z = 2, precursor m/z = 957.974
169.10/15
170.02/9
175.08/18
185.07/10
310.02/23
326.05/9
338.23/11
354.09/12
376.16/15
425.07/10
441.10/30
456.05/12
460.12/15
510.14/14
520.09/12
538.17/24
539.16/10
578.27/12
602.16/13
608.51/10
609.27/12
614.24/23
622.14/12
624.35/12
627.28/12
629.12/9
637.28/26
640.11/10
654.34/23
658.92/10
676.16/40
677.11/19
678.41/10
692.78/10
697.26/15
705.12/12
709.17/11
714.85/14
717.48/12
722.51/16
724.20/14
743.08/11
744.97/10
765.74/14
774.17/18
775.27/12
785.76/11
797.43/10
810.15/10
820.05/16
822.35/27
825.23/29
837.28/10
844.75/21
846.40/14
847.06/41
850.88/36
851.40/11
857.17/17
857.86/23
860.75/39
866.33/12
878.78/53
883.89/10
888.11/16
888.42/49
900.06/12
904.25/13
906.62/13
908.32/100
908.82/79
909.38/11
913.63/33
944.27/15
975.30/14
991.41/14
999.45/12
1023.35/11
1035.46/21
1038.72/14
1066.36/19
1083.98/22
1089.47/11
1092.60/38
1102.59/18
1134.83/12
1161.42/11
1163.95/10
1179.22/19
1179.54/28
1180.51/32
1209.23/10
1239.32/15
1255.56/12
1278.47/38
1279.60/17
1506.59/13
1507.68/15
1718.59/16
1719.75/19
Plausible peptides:
* VPPDIDVSGFPDSEVVSR | 0.99
Modified residues: none
Molecular formula: C84H131N21O30
Matched intensity: 28%
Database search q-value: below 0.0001
Species: Trichodesmium erythraeum
Precursor neutral mass: 1913.933 Da
Order taken from the database: P2-D4, P11-D12, S13-E14, V15-S17
Assigned peaks:
  169.10 a2
  175.08 y1
  460.12 y4
  609.27 a6
  637.28 b6
  676.16 y6
  677.11 y6 isotope
  697.26 y13++
  850.88 y16-H2O++
  888.42 y8
  908.32 y17++
  999.45 a10
  1035.46 y9
  1092.60 y10
  1179.54 y11
  1278.47 y12
  1279.60 y12 isotope
  1506.59 y14
  1507.68 y14 isotope

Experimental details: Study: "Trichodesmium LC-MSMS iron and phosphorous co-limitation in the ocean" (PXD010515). The biological material was derived from Trichodesmium erythraeum IMS101. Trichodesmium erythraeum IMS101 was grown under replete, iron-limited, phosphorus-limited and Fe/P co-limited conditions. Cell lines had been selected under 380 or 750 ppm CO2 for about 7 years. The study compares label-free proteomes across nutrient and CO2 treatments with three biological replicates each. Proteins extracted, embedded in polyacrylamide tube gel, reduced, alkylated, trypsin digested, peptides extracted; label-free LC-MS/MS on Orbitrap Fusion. The digestion used trypsin. The mass spectrometer used for acquisition was Orbitrap Fusion. Fragment tolerance: 0.5 m/z.